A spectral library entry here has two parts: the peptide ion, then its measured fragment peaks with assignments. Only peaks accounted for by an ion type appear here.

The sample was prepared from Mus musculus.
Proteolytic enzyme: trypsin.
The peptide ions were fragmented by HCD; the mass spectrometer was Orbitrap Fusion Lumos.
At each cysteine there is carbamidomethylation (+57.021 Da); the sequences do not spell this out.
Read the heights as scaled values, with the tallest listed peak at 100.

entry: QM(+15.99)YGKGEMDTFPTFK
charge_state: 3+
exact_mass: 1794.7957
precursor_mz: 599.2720
mz_array: [492.280, 120.081, 593.272, 259.075, 129.102, 760.860, 740.395, 855.419, 147.113, 639.354, 793.331, 136.075, 294.183, 986.469, 130.086, 474.270]
intensity_array: [100, 58, 53, 51, 47, 40, 36, 35, 34, 34, 31, 24, 23, 22, 18, 16]
ann: ["y4", "immonium F", "parent-H2O+++", "b2-NH3", "y1-H2O", "y13++", "y6", "y7", "y1", "y5", "b7-NH3", "immonium Y", "y2", "y8", "y1-NH3", "y4-H2O"]
Est. probability: 99%

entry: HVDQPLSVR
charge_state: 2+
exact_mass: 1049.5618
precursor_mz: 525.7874
mz_array: [814.441, 209.139, 237.134, 913.516, 175.119, 571.357, 699.414, 352.166]
intensity_array: [100, 56, 48, 38, 28, 26, 21, 13]
ann: ["y7", "a2", "b2", "y8", "y1", "y5", "y6", "b3"]
Est. probability: 99%

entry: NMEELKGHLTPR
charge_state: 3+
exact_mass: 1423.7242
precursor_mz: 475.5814
mz_array: [680.384, 590.329, 581.324, 218.096, 175.119, 373.221, 486.307, 525.809, 516.800, 461.285, 623.364]
intensity_array: [100, 94, 66, 55, 54, 46, 46, 37, 36, 36, 34]
ann: ["y6", "y10++", "y10-H2O++", "a2", "y1", "y3", "y4", "y9++", "y9-H2O++", "y8++", "y5"]
Est. probability: 99%

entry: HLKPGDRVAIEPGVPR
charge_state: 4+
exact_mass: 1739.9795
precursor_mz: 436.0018
mz_array: [525.315, 428.262, 251.150, 487.781, 263.161, 272.172, 544.322, 608.844, 223.156, 255.146, 175.119, 406.232, 685.884, 325.523, 636.348, 371.239, 155.081, 596.317]
intensity_array: [100, 56, 55, 51, 51, 48, 42, 31, 31, 19, 17, 15, 14, 13, 10, 10, 9, 9]
ann: ["y5", "y4", "b2", "b9++", "y5++", "y2", "b10++", "b11++", "a2", "y2-NH3", "y1", "b11+++", "b13++", "b9+++", "y6-H2O", "y3", "internal PG", "internal PGDRVA"]
Est. probability: 99%